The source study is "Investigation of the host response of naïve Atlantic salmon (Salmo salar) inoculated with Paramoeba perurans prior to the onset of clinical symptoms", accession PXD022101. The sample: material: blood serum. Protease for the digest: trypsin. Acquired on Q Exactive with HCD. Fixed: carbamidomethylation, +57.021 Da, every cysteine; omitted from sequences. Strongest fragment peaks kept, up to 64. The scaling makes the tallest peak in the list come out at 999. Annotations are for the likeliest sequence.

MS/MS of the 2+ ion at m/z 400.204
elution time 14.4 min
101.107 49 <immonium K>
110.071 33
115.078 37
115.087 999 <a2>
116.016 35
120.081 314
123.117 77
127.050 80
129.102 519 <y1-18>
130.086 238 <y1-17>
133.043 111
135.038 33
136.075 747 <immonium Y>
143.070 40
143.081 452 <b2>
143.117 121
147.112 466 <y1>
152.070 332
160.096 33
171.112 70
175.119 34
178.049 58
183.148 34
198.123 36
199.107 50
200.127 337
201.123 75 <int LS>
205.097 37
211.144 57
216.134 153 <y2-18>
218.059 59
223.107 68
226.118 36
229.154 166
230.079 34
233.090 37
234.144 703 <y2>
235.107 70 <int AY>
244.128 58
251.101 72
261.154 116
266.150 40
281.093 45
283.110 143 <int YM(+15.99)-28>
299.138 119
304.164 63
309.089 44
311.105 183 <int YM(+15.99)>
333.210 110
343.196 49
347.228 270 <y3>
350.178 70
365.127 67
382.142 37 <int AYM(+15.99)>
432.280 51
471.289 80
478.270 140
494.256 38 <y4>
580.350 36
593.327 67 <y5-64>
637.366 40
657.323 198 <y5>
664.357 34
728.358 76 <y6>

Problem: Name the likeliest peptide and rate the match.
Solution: AAYM(+15.99)LSK (99%)

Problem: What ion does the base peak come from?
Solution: It is a2 at m/z 115.087: the first 2 residues (AA), charge 1+, minus CO.

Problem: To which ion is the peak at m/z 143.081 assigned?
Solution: The annotation at m/z 143.081 is b2, which stands for the first 2 residues (AA), charge 1+.

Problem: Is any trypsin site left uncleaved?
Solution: No.